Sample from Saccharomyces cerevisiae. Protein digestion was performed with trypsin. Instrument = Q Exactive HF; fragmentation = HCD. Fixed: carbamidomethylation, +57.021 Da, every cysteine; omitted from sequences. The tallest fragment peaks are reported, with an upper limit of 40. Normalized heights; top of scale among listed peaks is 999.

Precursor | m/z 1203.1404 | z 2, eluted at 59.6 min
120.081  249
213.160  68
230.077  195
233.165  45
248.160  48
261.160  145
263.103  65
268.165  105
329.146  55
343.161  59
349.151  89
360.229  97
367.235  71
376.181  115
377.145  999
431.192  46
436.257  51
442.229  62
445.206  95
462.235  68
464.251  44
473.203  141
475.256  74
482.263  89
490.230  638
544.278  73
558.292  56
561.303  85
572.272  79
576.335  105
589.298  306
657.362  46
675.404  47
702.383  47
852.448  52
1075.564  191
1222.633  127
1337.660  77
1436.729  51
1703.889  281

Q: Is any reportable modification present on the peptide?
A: No, there is none to report.

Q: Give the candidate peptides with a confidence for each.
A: NDFLVLPGLVDFPSSEVSLQTK
Certainty: fairly confident, 90%
Also possible: none in contention

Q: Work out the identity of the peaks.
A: {"b(3)": 377.15, "b(4)": 490.23, "b(5)": 589.30, "y(16)": 1703.89, "imm F": 120.08, "b(2)": 230.08, "y(10)": 1075.56, "internal-FL": 261.16, "b(4)-NH3": 473.20, "y(11)": 1222.63, "internal-LPG": 268.17, "y(5)": 576.34, "internal-FLV": 360.23, "a(3)": 349.15, "internal-PGLVD": 482.26, "a(5)": 561.30, "b(5)-NH3": 572.27, "y(12)": 1337.66, "internal-DFLV": 475.26, "internal-VLPG": 367.24, "a(4)": 462.24, "internal-LV": 213.16, "internal-DF": 263.10, "y(16)++": 852.45, "y(13)": 1436.73, "y(2)": 248.16, "b(6)": 702.38, "y(6)": 675.40, "internal-FL-CO": 233.17}

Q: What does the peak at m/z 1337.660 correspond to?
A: The ion y(12) gives the peak at m/z 1337.660; it corresponds to the last 12 residues (DFPSSEVSLQTK), charge 1+.